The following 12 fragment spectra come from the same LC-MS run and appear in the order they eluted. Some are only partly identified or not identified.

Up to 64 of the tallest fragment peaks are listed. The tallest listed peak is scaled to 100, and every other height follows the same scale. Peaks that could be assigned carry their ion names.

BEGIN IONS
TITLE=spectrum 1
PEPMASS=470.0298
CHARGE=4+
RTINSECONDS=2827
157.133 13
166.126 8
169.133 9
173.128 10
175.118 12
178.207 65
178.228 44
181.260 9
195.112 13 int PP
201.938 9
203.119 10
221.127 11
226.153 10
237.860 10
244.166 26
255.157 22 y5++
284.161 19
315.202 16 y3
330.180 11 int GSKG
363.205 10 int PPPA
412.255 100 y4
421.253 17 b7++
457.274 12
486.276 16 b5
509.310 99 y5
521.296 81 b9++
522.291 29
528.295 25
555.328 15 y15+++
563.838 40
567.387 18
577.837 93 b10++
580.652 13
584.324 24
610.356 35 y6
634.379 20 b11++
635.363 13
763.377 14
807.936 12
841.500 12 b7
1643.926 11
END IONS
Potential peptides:
  RGSKGK(gg)LEAIITPPPAK, 0.85
  RGSK(gg)GKLEAIITPPPAK, 0.10
The peaks do not settle the modification site.

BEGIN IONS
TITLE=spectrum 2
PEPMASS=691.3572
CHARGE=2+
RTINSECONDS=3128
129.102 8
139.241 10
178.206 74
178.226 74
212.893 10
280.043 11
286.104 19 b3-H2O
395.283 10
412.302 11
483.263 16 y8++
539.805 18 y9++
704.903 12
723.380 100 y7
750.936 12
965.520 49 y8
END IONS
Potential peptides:
  DTSLK(gg)GSFGVTR, 0.90

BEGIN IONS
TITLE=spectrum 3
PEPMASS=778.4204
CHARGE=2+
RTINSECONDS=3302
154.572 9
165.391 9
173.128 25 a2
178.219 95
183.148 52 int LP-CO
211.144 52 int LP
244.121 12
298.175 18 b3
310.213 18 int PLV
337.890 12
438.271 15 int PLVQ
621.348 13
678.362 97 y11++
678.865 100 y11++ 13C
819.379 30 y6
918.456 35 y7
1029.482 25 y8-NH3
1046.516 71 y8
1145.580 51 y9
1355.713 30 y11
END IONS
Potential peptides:
  SLPLVQVDEK(gg)GEK, 0.80
  SLPLVQVDEKGEK(gg), 0.20
The peaks do not settle the modification site.

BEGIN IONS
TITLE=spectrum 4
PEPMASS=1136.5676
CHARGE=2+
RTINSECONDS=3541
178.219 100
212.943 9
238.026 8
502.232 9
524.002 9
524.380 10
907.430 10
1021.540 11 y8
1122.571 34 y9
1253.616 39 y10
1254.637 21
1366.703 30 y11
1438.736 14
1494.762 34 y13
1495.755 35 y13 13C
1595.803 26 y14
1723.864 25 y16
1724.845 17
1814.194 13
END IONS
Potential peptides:
  ATQFTGATGAIMTTETTK(gg)TAR, 0.90

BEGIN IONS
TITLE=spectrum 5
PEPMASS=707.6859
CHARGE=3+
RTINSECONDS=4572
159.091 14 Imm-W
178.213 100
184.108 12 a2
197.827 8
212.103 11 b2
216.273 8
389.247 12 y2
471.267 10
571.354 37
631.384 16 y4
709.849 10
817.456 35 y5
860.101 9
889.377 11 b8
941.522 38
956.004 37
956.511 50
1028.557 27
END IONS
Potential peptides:
  NPLFC(cam)GAENTSLWELK(gg)K, 0.80
  NPLFC(cam)GAENTSLWELKK(gg), 0.05
The peaks do not settle the modification site.

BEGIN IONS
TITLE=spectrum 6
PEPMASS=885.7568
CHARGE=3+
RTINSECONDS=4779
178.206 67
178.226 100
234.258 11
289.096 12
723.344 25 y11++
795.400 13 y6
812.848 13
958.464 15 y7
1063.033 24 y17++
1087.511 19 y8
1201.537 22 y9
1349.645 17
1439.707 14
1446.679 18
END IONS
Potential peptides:
  LEQC(cam)PLQLNNPFNEYSK(gg)FDGK, 0.80
  LEQC(cam)PLQLNNPFNEYSKFDGK(gg), 0.10
The peaks do not settle the modification site.

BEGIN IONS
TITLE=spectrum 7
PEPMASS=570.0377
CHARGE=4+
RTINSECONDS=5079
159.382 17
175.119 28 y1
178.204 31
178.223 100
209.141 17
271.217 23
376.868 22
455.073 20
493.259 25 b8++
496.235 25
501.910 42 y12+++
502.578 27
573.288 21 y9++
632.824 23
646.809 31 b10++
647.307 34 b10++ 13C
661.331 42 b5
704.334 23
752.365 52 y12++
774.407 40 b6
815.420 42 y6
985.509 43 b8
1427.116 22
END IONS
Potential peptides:
  K(gg)LMSSLPNFC(cam)GIFNHLER, 0.90

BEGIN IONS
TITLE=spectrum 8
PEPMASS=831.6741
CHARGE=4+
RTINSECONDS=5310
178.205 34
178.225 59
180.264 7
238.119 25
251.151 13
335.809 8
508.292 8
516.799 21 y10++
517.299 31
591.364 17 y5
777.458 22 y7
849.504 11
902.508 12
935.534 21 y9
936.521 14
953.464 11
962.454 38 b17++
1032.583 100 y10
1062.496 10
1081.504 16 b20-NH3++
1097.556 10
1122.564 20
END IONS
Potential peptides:
  K(gg)EEMPATKGGFSFGNVEPASLPSASVFVLGR, 0.30
  KEEMPATK(gg)GGFSFGNVEPASLPSASVFVLGR, 0.30
  another sequence or form, 0.40
The peaks do not settle the modification site.

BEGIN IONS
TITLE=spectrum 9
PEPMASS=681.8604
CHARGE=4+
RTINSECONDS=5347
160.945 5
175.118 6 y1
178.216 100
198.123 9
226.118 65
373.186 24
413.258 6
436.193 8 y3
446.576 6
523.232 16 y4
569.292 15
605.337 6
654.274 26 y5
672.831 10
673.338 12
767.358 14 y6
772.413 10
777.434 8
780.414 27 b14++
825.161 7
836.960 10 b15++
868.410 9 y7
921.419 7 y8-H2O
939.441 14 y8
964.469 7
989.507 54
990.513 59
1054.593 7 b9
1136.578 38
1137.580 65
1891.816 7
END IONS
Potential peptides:
  K(gg)LAKTQGNVFATDAILATLMSC(cam)TR, 0.70
  KLAK(gg)TQGNVFATDAILATLMSC(cam)TR, 0.20
The peaks do not settle the modification site.

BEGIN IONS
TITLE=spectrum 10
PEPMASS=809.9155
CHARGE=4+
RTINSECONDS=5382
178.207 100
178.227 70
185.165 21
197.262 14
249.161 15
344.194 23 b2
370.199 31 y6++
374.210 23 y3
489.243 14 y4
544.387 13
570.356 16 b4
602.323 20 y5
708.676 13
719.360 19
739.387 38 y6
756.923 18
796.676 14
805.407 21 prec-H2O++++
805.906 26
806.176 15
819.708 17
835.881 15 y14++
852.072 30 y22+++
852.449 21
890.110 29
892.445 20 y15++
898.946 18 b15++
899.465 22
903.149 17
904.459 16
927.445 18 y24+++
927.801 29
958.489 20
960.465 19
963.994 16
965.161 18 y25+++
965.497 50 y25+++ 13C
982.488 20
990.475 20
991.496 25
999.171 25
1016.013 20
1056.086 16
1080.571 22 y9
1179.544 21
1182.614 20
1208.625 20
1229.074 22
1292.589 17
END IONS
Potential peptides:
  K(gg)TLLIVSHDQGFLDDVC(cam)TDIIHLDAQR, 0.90

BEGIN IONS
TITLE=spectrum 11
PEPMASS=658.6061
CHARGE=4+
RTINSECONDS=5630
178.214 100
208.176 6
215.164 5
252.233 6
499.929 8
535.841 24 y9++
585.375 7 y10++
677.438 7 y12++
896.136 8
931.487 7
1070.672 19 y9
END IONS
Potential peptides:
  DC(cam)IK(gg)DC(cam)TSALALVPFSIKPLLR, 0.60
  another sequence or form, 0.40

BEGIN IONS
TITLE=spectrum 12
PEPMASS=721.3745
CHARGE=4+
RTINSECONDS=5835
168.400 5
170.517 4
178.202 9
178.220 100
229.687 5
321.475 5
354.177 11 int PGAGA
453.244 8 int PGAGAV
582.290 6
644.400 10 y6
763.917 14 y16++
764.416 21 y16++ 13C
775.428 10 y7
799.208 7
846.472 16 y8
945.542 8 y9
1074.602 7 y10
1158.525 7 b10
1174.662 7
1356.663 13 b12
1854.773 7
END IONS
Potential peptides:
  AVK(gg)NAIDDGC(cam)VVPGAGAVEVAMAEALIK, 0.90

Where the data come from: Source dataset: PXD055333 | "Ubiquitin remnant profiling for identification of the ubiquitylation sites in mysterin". organism=Homo sapiens. Sample conditions: strain: HEK293T; material: cells; genotype: mysterin RING finger mutant (H4014N) overexpression; extract: K-ε-GG ubiquitin remnant peptide enrichment. Peptides were generated by digestion with trypsin. For these measurements the instrument was Orbitrap Fusion Lumos and fragmentation was done by HCD.